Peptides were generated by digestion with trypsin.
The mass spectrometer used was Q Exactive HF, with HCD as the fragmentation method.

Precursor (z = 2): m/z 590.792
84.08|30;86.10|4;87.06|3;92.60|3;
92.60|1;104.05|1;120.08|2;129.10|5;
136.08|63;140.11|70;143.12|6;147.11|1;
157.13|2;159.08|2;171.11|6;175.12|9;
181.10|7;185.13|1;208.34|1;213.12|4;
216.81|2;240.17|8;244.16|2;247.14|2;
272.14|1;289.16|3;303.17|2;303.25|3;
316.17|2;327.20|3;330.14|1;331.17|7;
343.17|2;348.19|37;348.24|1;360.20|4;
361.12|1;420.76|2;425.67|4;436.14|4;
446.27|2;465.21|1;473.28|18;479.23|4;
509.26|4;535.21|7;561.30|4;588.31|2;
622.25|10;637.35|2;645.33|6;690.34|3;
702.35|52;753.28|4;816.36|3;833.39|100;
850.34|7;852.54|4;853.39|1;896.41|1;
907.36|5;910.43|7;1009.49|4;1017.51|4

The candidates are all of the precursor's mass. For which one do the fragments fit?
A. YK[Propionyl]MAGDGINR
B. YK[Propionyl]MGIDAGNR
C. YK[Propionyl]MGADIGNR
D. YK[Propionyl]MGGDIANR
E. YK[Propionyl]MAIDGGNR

Candidate D.

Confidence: 0.90
Matched peaks: 175.12 y1, 289.16 y2, 360.20 y3, 473.28 y4, 588.31 y5, 645.33 y6, 702.35 y7, 833.39 y8, 1017.51 y9, 509.26 y9++, 348.19 b2, 479.23 b3, 272.14 y2-NH3, 816.36 y8-NH3, 331.17 b2-NH3, 157.13 int. IA-CO, 185.13 int. IA, 316.17 int. K[Propionyl]M, 361.12 int. MGGD, 86.10 imm L/I, 87.06 imm N, 104.05 imm M, 136.08 imm Y